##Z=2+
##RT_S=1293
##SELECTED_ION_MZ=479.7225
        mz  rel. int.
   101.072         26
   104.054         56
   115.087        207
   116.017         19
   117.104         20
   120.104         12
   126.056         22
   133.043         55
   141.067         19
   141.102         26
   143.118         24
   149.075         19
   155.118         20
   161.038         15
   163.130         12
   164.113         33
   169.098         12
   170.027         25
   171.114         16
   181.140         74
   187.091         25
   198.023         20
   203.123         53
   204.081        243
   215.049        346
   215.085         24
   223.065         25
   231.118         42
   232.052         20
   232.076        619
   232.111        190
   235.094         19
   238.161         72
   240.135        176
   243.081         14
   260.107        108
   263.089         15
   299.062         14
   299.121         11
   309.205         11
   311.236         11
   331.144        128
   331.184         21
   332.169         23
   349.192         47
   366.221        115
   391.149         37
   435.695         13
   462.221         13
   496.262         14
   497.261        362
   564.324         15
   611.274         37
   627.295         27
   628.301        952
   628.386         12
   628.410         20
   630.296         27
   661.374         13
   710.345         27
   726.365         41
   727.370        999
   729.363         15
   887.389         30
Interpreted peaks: immonium Q at 101.07, immonium M at 104.05, immonium C(cam) at 133.04, y1-H2O at 163.13, y1-NH3 at 164.11, y1 at 181.14, int. VM-CO at 203.12, a2 at 204.08, int. VM at 231.12, b2 at 232.08, int. C[Carbamidomethyl]V-CO at 232.11, int. MM-CO at 235.09, y2 at 238.16, int. C[Carbamidomethyl]V at 260.11, int. MM at 263.09, b3 at 331.14, y3-NH3 at 349.19, y3 at 366.22, int. C[Carbamidomethyl]VM at 391.15, y7-NH3²⁺ at 435.70, y4 at 497.26, y5-NH3 at 611.27, y5 at 628.30, y6-NH3 at 710.35, y6 at 727.37
Putative peptide: AC[Carbamidomethyl]VMMQGR[Label:13C(6)]
Confidence: 99%
Could also be: nothing close
Modified residues: carbamidomethylation on C2 and a heavy SILAC label on R8 | Calculated mass: 957.4290 Da | Share of listed intensity explained: 75% | Backbone bonds with an ion: 6 of 7 | From protein: Purine nucleoside phosphorylase (PNP, P00491) | Neutral mass: 957.430 Da

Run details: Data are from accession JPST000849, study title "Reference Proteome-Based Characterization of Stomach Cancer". Species sampled: Homo sapiens. Sample details: strain: SNU-5; material: cells; health: stomach cancer; fraction: fraction 7. Proteins were subjected to digestion with trypsin. The mass spectrometer used was Q Exactive, with HCD as the fragmentation method.